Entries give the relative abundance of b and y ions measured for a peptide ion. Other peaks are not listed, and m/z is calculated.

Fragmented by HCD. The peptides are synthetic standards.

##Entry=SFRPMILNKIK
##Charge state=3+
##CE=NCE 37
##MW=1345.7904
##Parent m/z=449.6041
No.	Product m/z	abundance [%]	assignment
1	147.113	39	y1
2	196.108	8	b3 2+
3	235.108	10	b2
4	244.634	6	b4 2+
5	260.197	20	y2
6	310.155	5	b5 2+
7	388.292	13	y3
8	391.209	56	b3
9	488.262	9	b4
10	502.335	31	y4
11	615.419	27	y5
12	619.302	100	b5
13	630.386	4	y10 2+
14	732.386	32	b6
15	845.470	3	b7

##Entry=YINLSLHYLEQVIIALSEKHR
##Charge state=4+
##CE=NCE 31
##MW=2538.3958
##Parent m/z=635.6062
No.	Product m/z	abundance [%]	assignment
1	175.119	10	y1
2	277.155	26	b2
3	312.178	12	y2
4	391.198	11	b3
5	420.738	4	y7 2+
6	421.232	4	b7 2+
7	440.273	8	y3
8	477.280	12	y8 2+
9	533.822	10	y9 2+
10	569.315	6	y4
11	583.356	9	y10 2+
12	612.676	12	y15 3+
13	656.347	32	y5
14	679.381	16	y17 3+
15	711.907	5	y12 2+
16	717.076	15	y18 3+
17	755.090	100	y19 3+
18	768.449	11	y13 2+
19	769.432	22	y6
20	792.785	26	y20 3+
21	840.469	47	y7
22	841.457	20	b7
23	849.981	16	y14 2+
24	850.475	15	b14 2+
25	918.510	15	y15 2+
26	953.553	29	y8
27	975.052	5	y16 2+
28	1018.568	8	y17 2+
29	1066.637	14	y9

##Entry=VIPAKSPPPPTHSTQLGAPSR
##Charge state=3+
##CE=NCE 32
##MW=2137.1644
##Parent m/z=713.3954
No.	Product m/z	abundance [%]	assignment
1	175.119	4	y1
2	213.160	12	b2
3	310.213	2	b3
4	359.204	5	y3
5	430.241	2	y4
6	487.262	11	y5
7	527.275	7	y10 2+
8	596.377	6	b6
9	600.346	8	y6
10	626.326	6	y12 2+
11	674.852	45	y13 2+
12	723.378	51	y14 2+
13	728.405	4	y7
14	771.905	100	y15 2+
15	815.421	22	y16 2+
16	829.453	8	y8
17	879.468	6	y17 2+
18	914.987	4	y18 2+
19	916.485	14	y9
20	963.513	20	y19 2+
21	1053.544	4	y10
22	1154.591	1	y11
23	1251.644	7	y12
24	1348.697	11	y13
25	1445.750	9	y14
26	1542.802	5	y15
27	1629.834	2	y16

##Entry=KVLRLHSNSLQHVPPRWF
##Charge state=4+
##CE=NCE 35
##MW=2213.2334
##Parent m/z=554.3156
No.	Product m/z	abundance [%]	assignment
1	166.086	14	y1
2	228.171	2	b2
3	345.873	1	b9 3+
4	351.690	16	y5 2+
5	374.253	2	b6 2+
6	417.769	1	b7 2+
7	469.753	1	y7 2+
8	471.941	6	b12 3+
9	474.791	3	b8 2+
10	508.267	7	y3
11	518.307	12	b9 2+
12	574.849	19	b10 2+
13	605.319	17	y4
14	638.878	44	b11 2+
15	663.031	1	y16 3+
16	696.053	2	y17 3+
17	702.372	100	y5
18	707.407	9	b12 2+
19	747.499	2	b6
20	756.942	2	b13 2+
21	801.441	8	y6
22	938.500	4	y7
23	1148.690	4	b10
24	1276.748	3	b11